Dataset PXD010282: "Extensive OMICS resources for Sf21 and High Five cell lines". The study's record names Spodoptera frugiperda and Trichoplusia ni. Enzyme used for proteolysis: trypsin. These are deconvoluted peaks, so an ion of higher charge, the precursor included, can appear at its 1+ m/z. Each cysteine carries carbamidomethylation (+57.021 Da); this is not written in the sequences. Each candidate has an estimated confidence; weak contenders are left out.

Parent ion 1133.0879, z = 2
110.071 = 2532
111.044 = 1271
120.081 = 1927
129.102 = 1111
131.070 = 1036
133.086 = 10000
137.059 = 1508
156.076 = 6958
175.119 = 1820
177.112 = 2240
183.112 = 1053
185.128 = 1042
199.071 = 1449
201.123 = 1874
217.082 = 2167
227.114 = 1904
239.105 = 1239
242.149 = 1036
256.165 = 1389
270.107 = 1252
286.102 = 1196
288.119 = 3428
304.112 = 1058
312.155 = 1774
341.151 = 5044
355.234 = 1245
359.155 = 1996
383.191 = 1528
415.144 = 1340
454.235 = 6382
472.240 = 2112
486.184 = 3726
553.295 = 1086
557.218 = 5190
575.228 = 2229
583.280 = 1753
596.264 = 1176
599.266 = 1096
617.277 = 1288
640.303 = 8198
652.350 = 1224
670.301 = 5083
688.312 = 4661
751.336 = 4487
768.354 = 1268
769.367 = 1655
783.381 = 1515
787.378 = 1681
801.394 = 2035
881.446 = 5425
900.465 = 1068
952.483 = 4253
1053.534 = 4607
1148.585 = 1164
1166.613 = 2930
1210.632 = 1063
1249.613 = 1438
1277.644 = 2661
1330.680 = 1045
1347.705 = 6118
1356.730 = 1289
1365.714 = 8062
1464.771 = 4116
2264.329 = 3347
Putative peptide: LSESEAALVAQLTALQGELNAH
Assignment confidence: 99%
Alternatives: n/a
Molecular formula: C97H161N27O35 | Monoisotopic mass: 2264.1648 Da | Intensity explained: 69% | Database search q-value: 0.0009 | Cleavage: one end was not made by the enzyme | Residues whose order the peaks leave open: L1-S2, E3-A6, A10-Q11
Labelled peaks:
110.071 = 2532 = imm. H
111.044 = 1271 = ?
120.081 = 1927 = ?
129.102 = 1111 = ?
131.070 = 1036 = ?
133.086 = 10000 = ?
137.059 = 1508 = ?
156.076 = 6958 = y1
175.119 = 1820 = ?
177.112 = 2240 = ?
183.112 = 1053 = b2-H2O
185.128 = 1042 = internal-AL
199.071 = 1449 = internal-SE-H2O
201.123 = 1874 = b2
217.082 = 2167 = internal-SE
227.114 = 1904 = y2
239.105 = 1239 = ?
242.149 = 1036 = internal-QL
256.165 = 1389 = internal-AAL
270.107 = 1252 = internal-SEA-H2O
286.102 = 1196 = internal-SES-H2O
288.119 = 3428 = internal-SEA
304.112 = 1058 = internal-SES
312.155 = 1774 = b3-H2O
341.151 = 5044 = y3
355.234 = 1245 = internal-AALV
359.155 = 1996 = internal-SEAA
383.191 = 1528 = ?
415.144 = 1340 = ?
454.235 = 6382 = y4
472.240 = 2112 = ?
486.184 = 3726 = ?
553.295 = 1086 = ?
557.218 = 5190 = ?
575.228 = 2229 = ?
583.280 = 1753 = y5
596.264 = 1176 = ?
599.266 = 1096 = b6-H2O
617.277 = 1288 = b6
640.303 = 8198 = y6
652.350 = 1224 = ?
670.301 = 5083 = b7-H2O
688.312 = 4661 = b7
751.336 = 4487 = y7-NH3
768.354 = 1268 = y7
769.367 = 1655 = ?
783.381 = 1515 = b8-H2O
787.378 = 1681 = ?
801.394 = 2035 = b8
881.446 = 5425 = y8
900.465 = 1068 = b9
952.483 = 4253 = y9
1053.534 = 4607 = y10
1148.585 = 1164 = y11-H2O
1166.613 = 2930 = y11
1210.632 = 1063 = ?
1249.613 = 1438 = ?
1277.644 = 2661 = y12-NH3
1330.680 = 1045 = ?
1347.705 = 6118 = y13-H2O
1356.730 = 1289 = ?
1365.714 = 8062 = y13
1464.771 = 4116 = y14
2264.329 = 3347 = ?